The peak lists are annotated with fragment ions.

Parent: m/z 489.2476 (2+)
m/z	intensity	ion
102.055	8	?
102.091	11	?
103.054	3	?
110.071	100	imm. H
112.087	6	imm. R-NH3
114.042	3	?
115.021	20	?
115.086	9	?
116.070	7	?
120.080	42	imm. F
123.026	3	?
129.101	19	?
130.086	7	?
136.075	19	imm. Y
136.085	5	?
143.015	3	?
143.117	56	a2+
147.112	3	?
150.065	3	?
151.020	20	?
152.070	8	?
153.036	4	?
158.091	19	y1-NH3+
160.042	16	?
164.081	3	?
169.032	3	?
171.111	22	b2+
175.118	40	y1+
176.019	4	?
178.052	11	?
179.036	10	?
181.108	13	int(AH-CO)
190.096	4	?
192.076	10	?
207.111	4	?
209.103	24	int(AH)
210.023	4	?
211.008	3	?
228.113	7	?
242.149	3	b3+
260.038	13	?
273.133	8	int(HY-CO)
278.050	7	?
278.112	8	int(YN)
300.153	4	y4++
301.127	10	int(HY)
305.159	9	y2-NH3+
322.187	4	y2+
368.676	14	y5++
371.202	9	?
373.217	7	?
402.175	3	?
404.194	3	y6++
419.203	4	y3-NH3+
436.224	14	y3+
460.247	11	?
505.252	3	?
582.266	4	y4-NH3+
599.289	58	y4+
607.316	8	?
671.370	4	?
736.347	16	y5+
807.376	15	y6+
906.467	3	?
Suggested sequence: GLAHYNFR
Certainty: secure, 99%
Mods: none
Chemical formula: C45H64N14O11
Mass error: -7.4 ppm
Cleavages seen: 6 of 7
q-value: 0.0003
Protein match: ATP synthase gamma chain (atpG, Q9K4D4)
Position in protein: 123-130
Precursor neutral mass: 976.481 Da

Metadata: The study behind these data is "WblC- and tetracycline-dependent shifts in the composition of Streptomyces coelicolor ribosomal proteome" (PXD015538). Sample source (organism): Streptomyces coelicolor A3(2). Recorded for this sample: strain: A3(2); material: 70S ribosome fraction; genotype: wild type; treatment: untreated. The digesting enzyme was trypsin. The measurements used Q Exactive as the mass spectrometer and HCD for fragmentation.